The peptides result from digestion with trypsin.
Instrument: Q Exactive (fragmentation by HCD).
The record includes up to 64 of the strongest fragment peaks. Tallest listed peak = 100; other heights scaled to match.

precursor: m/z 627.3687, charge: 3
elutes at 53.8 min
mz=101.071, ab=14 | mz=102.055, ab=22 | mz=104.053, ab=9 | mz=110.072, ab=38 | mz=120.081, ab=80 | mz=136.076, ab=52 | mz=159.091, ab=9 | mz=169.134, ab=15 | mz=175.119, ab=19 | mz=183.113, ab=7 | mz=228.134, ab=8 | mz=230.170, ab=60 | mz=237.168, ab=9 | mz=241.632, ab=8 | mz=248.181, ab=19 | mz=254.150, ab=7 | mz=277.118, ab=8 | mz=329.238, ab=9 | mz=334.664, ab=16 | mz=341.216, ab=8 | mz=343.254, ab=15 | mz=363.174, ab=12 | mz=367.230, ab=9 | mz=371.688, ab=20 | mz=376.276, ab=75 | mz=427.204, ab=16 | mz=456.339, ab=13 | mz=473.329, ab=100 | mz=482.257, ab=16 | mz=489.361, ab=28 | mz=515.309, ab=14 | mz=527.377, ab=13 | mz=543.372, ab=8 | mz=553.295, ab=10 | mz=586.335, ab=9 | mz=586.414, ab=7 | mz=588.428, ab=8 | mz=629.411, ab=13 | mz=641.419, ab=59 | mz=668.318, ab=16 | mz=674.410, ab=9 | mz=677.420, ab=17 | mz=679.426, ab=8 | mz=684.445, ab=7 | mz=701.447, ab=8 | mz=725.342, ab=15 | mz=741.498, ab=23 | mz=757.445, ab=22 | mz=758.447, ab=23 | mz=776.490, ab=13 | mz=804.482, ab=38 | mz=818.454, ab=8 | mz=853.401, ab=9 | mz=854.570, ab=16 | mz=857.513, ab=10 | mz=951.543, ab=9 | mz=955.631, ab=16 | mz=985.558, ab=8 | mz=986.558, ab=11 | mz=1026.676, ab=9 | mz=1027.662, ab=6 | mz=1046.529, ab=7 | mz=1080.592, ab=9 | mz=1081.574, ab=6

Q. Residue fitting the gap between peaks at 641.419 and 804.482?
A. A residue mass of 163.063, that of tyrosine (Y), matches the observed gap of 163.063.

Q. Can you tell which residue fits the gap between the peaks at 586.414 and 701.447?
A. For a gap of 115.033, the match is aspartate (D), with residue mass 115.027.

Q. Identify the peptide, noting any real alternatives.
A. [TMT6plex]-LLANYFEVDIPK[TMT6plex] (99%)

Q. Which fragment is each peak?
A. 376.276 y1; 473.329 y2; 237.168 y2^2; 586.414 y3; 701.447 y4; 343.254 b1; 456.339 b2; 527.377 b3; 641.419 b4; 804.482 b5; 951.543 b6; 1080.592 b7; 776.490 a5; 277.118 int FE; 102.055 E immonium; 120.081 F immonium; 136.076 Y immonium; 230.170 tag ion

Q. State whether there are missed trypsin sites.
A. No missed cleavages.

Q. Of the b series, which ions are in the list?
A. b1, b2, b3, b4, b5, b6 and b7.

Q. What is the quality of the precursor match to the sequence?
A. Theoretical m/z 627.3693; mass error -1.0 ppm.